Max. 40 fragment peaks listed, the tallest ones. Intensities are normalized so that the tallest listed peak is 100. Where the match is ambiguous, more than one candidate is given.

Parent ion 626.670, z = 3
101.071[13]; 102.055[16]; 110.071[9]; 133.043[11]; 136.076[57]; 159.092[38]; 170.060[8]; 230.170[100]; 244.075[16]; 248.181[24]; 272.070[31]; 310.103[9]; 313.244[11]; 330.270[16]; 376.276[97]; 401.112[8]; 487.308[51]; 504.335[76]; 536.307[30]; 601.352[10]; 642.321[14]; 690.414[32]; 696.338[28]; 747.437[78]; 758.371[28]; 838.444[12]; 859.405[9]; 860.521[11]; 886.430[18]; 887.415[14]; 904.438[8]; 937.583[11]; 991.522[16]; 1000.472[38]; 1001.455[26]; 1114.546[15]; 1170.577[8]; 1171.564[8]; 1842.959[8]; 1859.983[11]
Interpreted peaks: a1 at 101.071 | immonium E at 102.055 | immonium C(cam) at 133.043 | immonium W at 159.092 | cleaved tag at 230.170 | b2-17 at 272.070 | y1 at 376.276 | b3-17 at 401.112 | y2-17 at 487.308 | y2 at 504.335 | K(+229.16)EN internal at 601.352 | y3 at 690.414 | y4 at 747.437 | b4-17 at 758.371 | y5 at 860.521 | b5-18 at 886.430 | b5-17 at 887.415 | b5 at 904.438 | b6-18 at 1000.472 | b6-17 at 1001.455 | b7-17 at 1114.546 | b8-18 at 1170.577 | b8-17 at 1171.564
Assignment: QC(+57.02)EK(+229.16)ENLGWQK(+229.16)
How sure: 0.99
PTMs: carbamidomethylation on C2, a TMT 6/10/11-plex tag on K4 and a TMT 6/10/11-plex tag on K11
Molecular formula: C76[13C]8H134N20[15N]2O24S
Monoisotopic mass: 1876.9871 Da
Matched intensity: 72%
Cleavages seen: 6 of 10
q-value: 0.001
Observed mass: 1876.988 Da

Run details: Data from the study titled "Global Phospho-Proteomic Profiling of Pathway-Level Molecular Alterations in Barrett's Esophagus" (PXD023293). Species: Homo sapiens. Conditions of this sample: material: esophageal biopsy; multiplexed: Barrett's esophagus, paired adjacent normal and non-Barrett's control biopsies. The digesting enzyme was trypsin. Instrument of acquisition: Q Exactive HF-X. Fragments with a clear isotope pattern were recalculated as singly charged ions.